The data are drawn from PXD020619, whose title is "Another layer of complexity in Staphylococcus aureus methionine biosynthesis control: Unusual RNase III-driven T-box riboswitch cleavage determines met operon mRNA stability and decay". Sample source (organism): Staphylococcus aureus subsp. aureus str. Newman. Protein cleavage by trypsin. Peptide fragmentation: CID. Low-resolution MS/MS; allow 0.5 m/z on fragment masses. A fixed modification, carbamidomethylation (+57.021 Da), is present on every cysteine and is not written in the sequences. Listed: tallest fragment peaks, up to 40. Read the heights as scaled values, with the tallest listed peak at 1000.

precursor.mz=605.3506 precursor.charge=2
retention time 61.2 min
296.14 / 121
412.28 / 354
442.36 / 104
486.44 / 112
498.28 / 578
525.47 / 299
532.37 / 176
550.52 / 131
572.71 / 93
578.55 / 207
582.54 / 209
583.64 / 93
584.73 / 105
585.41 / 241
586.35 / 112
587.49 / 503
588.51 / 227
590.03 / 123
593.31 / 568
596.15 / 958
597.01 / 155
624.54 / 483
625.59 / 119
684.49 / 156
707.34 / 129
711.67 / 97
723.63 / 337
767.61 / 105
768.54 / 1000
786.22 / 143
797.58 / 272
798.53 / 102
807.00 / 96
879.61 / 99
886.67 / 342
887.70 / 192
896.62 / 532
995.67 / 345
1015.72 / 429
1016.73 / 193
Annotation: y5 at 582.54, y6 at 711.67, y7 at 768.54, y8 at 896.62, y9 at 995.67, y9^2 at 498.28, b4 at 442.36, y8-NH3 at 879.61, b3-H2O at 296.14, precursor-H2O^2 at 596.15, y5+i at 583.64
Peptide: LTVQGENSILK(+8)
Match confidence: firm
Mods: a heavy SILAC label on K11
Precursor error: +0.9 ppm
Share of listed intensity explained: 39%
Cleavages seen: 5 of 10
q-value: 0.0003
From protein: DNA polymerase III subunit delta' (holB, A0A0H3KEI1)
Position in protein: 103-113
Neutral mass: 1208.687 Da
Residues the ladder does not order: L1-T2, N7-K11